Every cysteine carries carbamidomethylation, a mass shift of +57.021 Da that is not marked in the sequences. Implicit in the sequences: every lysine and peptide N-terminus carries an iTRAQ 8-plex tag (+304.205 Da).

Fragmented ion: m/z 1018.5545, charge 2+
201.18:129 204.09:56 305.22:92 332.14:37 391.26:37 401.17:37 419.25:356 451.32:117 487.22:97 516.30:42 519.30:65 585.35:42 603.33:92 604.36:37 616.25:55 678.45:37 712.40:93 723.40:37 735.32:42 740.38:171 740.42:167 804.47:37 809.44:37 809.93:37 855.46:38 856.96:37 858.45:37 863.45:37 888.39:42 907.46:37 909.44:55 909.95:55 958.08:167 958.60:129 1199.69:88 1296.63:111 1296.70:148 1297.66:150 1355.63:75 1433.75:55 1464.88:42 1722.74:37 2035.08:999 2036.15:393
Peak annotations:
391.26 a1
419.25 b1
451.32 y1
516.30 b2
603.33 b3
735.32 b10-NH3++
1296.70 y8
1355.63 b9
1433.75 y9
ID: NPSHPPYEEMVK (confidence 0.98)
Formula: C77[13C]14H142N22[15N]2O26S
Calculated mass: 2035.0658 Da
Bonds covered: 6 of 11
Measured neutral mass: 2035.094 Da
Order not fixed by the main ion series: P5-E9, M10-V11

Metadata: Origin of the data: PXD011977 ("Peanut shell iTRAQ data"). Organism: Arachis hypogaea. The sample: run type: fraction series; material: shell; extract: high-pH reversed-phase peptide fraction; itraq channels: mixed treatment conditions. The peptides result from digestion with trypsin. Data acquired on TripleTOF 5600.